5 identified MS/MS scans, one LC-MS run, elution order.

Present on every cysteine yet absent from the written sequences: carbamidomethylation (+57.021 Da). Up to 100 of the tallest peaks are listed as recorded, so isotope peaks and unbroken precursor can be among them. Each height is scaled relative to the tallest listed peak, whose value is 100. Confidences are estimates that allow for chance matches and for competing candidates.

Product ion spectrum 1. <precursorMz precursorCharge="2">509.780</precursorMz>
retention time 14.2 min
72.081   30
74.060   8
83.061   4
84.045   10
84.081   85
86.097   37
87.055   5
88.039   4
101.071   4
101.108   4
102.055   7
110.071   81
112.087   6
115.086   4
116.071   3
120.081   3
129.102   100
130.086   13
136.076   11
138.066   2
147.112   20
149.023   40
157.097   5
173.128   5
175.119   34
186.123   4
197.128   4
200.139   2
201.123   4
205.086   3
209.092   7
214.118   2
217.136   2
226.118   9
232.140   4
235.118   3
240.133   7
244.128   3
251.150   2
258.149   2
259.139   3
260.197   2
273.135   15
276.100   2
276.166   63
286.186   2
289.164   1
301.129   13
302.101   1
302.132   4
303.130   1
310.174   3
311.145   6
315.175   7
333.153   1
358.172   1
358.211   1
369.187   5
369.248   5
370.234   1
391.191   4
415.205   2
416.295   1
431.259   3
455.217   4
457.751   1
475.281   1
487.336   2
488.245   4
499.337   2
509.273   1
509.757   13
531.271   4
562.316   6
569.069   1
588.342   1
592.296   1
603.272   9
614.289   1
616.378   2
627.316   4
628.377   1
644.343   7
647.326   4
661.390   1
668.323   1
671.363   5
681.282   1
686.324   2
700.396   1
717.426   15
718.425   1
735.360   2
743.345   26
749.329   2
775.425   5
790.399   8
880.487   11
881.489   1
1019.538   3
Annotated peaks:
147.112	y1
260.197	y2
475.281	y4
562.316	y5
661.390	y6
775.425	y7
244.128	b2
358.172	b3
129.102	y1-H2O
130.086	y1-NH3
226.118	b2-H2O
627.316	b6-H2O
88.039	a1
72.081	immonium V
74.060	immonium T
84.081	immonium K-NH3
86.097	immonium L/I
87.055	immonium N
101.108	immonium K
Match: DKNVSTNLK, 0.99
Bonds covered: 6 of 8
Species: Schistosoma mansoni

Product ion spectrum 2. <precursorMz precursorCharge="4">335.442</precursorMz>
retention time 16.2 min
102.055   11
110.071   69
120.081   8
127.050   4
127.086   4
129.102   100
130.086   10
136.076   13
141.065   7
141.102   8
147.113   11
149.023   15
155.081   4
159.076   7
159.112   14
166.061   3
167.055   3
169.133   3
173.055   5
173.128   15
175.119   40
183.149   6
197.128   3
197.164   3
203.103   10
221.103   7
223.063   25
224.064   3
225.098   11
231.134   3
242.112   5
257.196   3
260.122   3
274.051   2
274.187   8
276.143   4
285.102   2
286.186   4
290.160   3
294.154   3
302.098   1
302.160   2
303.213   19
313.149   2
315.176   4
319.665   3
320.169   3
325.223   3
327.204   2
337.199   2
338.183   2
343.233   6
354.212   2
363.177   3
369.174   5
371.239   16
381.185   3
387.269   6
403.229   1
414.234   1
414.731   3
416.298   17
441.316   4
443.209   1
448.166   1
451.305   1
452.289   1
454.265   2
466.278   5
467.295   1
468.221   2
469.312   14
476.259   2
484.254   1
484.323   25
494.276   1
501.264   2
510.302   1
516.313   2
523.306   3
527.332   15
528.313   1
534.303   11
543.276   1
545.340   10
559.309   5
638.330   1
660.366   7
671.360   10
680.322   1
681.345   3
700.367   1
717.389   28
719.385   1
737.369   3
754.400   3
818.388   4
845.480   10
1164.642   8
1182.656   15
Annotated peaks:
175.119	y1
303.213	y2
416.298	y3
545.340	y4
660.366	y5
717.389	y6
845.480	y7
523.306	y9^2+
1182.656	y10
294.154	b3
381.185	b4
494.276	b5
1164.642	b11
286.186	y2-NH3
527.332	y4-H2O
528.313	y4-NH3
700.367	y6-NH3
414.234	y7-H2O^2+
414.731	y7-NH3^2+
276.143	b3-H2O
363.177	b4-H2O
476.259	b5-H2O
129.102	a2
466.278	a5
173.055	int. GD
225.098	int. HS
302.098	int. GDE
320.169	int. HSL-H2O
338.183	int. HSL
102.055	immonium E
110.071	immonium H
Match: GVHSLKGDELKR, 0.99
Bonds covered: 10 of 11
Species: Schistosoma mansoni

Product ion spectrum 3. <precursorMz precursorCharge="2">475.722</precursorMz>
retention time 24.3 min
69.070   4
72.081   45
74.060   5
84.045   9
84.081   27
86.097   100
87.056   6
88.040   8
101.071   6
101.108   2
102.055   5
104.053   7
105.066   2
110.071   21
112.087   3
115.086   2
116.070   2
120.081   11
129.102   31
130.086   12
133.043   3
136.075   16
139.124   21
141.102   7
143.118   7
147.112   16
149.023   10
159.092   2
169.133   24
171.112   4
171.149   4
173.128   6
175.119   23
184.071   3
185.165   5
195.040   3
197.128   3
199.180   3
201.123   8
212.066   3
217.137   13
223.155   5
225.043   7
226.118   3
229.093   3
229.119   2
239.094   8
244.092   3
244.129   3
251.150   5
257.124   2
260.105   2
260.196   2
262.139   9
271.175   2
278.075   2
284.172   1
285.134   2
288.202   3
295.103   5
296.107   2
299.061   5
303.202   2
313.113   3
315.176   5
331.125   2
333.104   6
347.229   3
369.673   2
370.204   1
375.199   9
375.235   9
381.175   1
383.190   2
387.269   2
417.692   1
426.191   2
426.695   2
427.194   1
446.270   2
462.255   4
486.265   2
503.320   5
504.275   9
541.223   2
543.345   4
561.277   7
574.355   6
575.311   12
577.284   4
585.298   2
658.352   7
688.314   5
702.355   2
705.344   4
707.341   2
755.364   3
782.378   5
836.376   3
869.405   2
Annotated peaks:
175.119	y1
288.202	y2
375.235	y3
504.275	y4
575.311	y5
229.093	b2
271.175	y2-NH3
486.265	y4-H2O
244.129	y4-NH3^2+
658.352	y6-CH4SO
212.066	b2-NH3
87.056	a1
84.045	immonium E-H2O
86.097	immonium L/I
102.055	immonium E
104.053	immonium M
112.087	immonium R-NH3
Match: NNM(+15.99)AESLR, 0.99
Bonds covered: 6 of 7
Species: Schistosoma mansoni
Looks chimeric with: IMQDSIDK (2+, m/z 475.24): y1 147.112, y2 262.139, y4 462.255, y5 577.284, y6 705.344, y7 836.376

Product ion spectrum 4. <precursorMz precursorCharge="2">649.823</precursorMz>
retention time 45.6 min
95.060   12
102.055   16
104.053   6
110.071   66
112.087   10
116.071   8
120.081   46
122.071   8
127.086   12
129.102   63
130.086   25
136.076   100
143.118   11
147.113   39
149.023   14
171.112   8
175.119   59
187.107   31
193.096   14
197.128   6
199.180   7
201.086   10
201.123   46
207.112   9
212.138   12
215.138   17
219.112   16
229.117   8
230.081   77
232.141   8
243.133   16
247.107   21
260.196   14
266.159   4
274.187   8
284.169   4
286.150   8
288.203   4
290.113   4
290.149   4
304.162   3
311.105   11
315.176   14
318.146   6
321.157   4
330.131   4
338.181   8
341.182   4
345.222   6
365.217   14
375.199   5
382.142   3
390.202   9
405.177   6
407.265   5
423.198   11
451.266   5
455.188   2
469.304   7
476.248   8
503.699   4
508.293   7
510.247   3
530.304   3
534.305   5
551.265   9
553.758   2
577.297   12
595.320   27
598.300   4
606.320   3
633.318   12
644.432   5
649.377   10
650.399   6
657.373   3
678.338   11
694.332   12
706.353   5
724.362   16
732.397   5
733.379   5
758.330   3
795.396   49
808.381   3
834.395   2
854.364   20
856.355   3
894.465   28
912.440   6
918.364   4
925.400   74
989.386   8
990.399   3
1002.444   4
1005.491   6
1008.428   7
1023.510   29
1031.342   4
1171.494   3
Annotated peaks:
175.119	y1
232.141	y2
345.222	y3
508.293	y4
595.320	y5
724.362	y6
795.396	y7
894.465	y8
1023.510	y9
405.177	b3
706.353	y6-H2O
1005.491	y9-H2O
212.138	b2-CH4SO
341.182	b3-CH4SO
553.758	b10-H2O^2+
102.055	immonium E
104.053	immonium M
112.087	immonium R-NH3
136.076	immonium Y
Match: M(+15.99)KEVAESYLGR, 0.99
Bonds covered: 9 of 10

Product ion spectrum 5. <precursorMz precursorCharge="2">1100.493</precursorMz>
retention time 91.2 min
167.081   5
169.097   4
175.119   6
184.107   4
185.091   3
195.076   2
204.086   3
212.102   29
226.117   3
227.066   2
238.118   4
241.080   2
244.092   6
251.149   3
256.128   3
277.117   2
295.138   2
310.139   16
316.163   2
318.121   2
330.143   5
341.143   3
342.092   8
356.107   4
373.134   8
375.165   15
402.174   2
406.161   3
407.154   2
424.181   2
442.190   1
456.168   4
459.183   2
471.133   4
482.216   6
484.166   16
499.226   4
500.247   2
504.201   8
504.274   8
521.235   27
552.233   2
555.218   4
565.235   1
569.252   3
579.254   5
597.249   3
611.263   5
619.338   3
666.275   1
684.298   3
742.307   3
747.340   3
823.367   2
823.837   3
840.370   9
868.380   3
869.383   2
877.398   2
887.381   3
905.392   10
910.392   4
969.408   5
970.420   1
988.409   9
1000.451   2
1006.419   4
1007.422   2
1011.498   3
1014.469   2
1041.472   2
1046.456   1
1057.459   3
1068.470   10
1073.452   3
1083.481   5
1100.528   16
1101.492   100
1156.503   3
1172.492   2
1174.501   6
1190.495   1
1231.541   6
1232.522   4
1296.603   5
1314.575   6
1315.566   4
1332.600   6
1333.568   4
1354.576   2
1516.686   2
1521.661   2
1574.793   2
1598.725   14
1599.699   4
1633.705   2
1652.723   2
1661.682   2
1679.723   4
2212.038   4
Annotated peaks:
310.139	y2
424.181	y3
521.235	y4
684.298	y5
868.380	y7
256.128	b3
1068.470	b10
1231.541	b11
1332.600	b12
1516.686	b14
1679.723	b15
840.370	b15^2+
407.154	y3-NH3
504.201	y4-NH3
238.118	b3-H2O
1314.575	b12-H2O
341.143	int. PNE
375.165	int. YPN
402.174	int. THY
442.190	int. PNET
579.254	int. PNETH
869.383	y7 isotope
Match: ASPAPNETHYYTPSYPNYQ, 0.90
Bonds covered: 8 of 18
Species: Schistosoma mansoni

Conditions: Sample species: Schistosoma mansoni. Conditions of this sample: material: male posterior third (back end); time: adult, 45 days after mouse infection; sex: male. The peptides come from proteins digested with trypsin.